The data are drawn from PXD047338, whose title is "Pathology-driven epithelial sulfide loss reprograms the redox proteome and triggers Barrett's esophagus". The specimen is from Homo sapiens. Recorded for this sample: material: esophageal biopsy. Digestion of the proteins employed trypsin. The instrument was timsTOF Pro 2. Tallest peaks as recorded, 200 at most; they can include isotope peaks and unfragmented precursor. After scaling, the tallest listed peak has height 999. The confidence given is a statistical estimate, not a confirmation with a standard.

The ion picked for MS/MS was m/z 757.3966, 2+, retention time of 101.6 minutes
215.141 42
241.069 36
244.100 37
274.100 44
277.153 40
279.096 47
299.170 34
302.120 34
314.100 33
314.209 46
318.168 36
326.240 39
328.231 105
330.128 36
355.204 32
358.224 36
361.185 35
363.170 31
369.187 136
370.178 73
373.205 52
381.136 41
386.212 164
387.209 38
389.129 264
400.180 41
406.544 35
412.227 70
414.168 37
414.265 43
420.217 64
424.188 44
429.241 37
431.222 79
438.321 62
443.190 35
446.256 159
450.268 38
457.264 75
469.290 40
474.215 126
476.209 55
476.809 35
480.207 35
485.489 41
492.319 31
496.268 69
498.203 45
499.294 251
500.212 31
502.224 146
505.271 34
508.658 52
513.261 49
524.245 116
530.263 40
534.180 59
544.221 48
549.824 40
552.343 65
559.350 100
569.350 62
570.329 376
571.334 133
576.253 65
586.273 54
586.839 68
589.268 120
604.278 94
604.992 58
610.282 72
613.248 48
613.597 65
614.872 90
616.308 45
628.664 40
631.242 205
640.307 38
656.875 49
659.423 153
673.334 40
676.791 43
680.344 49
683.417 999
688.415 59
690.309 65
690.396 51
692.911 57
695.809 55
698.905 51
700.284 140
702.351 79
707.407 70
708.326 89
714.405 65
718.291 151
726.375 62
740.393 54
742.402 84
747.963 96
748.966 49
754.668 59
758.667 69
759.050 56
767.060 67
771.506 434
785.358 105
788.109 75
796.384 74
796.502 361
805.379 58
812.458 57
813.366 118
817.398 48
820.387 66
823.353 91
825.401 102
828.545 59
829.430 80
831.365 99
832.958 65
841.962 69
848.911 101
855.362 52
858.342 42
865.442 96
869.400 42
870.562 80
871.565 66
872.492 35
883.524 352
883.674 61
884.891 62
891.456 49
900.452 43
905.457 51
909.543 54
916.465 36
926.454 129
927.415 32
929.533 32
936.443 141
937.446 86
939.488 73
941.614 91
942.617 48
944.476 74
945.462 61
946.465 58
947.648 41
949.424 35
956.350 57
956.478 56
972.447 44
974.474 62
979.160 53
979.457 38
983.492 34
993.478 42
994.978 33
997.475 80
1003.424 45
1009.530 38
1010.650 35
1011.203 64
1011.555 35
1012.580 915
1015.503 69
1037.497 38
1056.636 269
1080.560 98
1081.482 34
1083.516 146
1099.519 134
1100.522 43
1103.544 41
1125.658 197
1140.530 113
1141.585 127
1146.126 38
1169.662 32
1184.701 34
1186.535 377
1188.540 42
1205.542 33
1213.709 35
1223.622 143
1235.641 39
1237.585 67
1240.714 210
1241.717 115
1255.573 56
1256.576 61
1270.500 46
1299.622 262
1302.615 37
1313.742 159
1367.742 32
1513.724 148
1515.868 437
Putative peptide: DSADIESILALNPR
Assignment confidence: high, 99%
Molecular formula: C64H108N18O24 | Monoisotopic mass: 1512.7784 Da | Backbone bonds with an ion: 9 of 13 | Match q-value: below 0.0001 | From protein: Dihydropyrimidine dehydrogenase [NADP(+)] (DPYD, Q12882) | Position in protein: 8-21 | Species: Homo sapiens | Neutral mass: 1512.779 Da | Residues the ladder does not order: D1-A3, N12-R14
Assigned peaks: [(274.10, "b3"), (299.17, "internal ALN"), (314.21, "internal SIL"), (369.19, "y3-NH3"), (386.21, "y3"), (389.13, "b4"), (474.22, "a5"), (499.29, "y4"), (502.22, "b5"), (570.33, "y5"), (571.33, "y5 isotope"), (613.25, "b6-H2O"), (631.24, "b6"), (683.42, "y6"), (700.28, "b7-H2O"), (718.29, "b7"), (796.50, "y7"), (813.37, "b8-H2O"), (831.37, "b8"), (883.52, "y8"), (926.45, "b9-H2O"), (997.48, "b10-H2O"), (1012.58, "y9"), (1015.50, "b10"), (1125.66, "y10"), (1240.71, "y11"), (1241.72, "y11 isotope")]
Likely co-fragmented peptide: TIISYIDEQFER (2+), giving y5 708.33, y6 823.35, y7 936.44, y9 1186.54, y10 1299.62